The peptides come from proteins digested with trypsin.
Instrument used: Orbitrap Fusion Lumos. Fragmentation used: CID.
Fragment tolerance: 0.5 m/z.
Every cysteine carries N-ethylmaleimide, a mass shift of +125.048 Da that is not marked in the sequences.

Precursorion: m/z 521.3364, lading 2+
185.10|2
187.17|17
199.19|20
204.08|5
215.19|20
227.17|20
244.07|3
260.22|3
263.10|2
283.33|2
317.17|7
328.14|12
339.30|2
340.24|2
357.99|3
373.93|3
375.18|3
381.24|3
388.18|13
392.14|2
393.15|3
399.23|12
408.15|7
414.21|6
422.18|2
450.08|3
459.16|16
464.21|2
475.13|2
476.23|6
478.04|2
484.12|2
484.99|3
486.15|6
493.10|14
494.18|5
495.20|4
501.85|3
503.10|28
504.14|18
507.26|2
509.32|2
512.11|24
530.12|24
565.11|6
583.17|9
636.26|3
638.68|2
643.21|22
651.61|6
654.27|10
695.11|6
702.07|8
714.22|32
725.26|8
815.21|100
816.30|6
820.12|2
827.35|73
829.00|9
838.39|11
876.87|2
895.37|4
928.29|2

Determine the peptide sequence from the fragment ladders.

The precursor at m/z 521.3364, charge 2+, has a neutral mass of 1040.658 Da.

y series (read from the C-terminus; start 19.018, water plus a proton):
y2 204.08: +185.06 = tentatively A + N, or G + K/Q, order unknown
y3 317.17: +113.09 = L/I
y4 388.18: +71.01 = A
y5 459.16: +70.98 = A
y6 530.12: +70.96 = A
y7 643.21: +113.09 = L/I
y8 714.22: +71.01 = A
y9 827.35: +113.13 = L/I
Final y -> MH+: 214.32 = tentatively D + V, or L/I + T, order unknown

b ions: N-terminus first, starting mass one proton (1.007):
b2 215.19: +214.18 = tentatively D + V, or L/I + T, order unknown
b3 328.14: +112.95 = L/I
b4 399.23: +71.09 = A
b6 583.17: +183.94 = tentatively A + L/I, or P + S, order unknown
b7 654.27: +71.10 = A
b8 725.26: +70.99 = A
b9 838.39: +113.13 = L/I
b10 895.37: +56.98 = G
From the last b ion to the whole peptide (MH+, less water): 128.28 = K/Q

Reading, N- to C-terminus: {214.18}LALAAALG(K/Q) (unresolved stretches are given as masses). L stands for leucine or isoleucine, which have the same mass.

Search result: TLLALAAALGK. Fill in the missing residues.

Gap 214.18 -> TL (214.132)
Peptide mass: 1040.659 Da (calculated).

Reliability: 99%
Peak annotations: 204.08 -> y_2; 317.17 -> y_3; 388.18 -> y_4; 459.16 -> y_5; 530.12 -> y_6; 643.21 -> y_7; 714.22 -> y_8; 827.35 -> y_9; 215.19 -> b_2; 328.14 -> b_3; 399.23 -> b_4; 583.17 -> b_6; 654.27 -> b_7; 725.26 -> b_8; 838.39 -> b_9; 895.37 -> b_10; 381.24 -> b_4-H2O; 565.11 -> b_6-H2O; 636.26 -> b_7-H2O; 187.17 -> a_2